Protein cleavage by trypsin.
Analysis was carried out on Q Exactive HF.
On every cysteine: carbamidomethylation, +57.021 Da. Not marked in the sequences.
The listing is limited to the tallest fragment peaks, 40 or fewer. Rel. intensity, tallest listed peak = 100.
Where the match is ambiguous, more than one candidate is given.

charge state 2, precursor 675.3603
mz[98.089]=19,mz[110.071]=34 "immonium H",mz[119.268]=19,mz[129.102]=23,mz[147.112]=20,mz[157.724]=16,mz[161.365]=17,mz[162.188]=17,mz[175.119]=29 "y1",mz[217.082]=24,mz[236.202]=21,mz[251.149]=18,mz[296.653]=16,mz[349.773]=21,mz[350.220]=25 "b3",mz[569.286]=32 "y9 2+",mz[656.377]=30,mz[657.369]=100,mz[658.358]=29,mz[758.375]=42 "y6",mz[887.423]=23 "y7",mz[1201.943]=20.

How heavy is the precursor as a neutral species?
1348.706 Da, i.e. (m/z − 1.00728) × 2.

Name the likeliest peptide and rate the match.
VLHLEPKENDR
Probability correct: 0.99

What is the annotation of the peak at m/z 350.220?
That's b3 at m/z 350.220, in other words the first 3 residues (VLH), charge 1+.

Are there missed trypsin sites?
1, namely after K7.

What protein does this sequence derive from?
RNA 2',3'-cyclic phosphodiesterase (BATR1942_12785, A0ABN3ZGZ5), residues 93 to 103.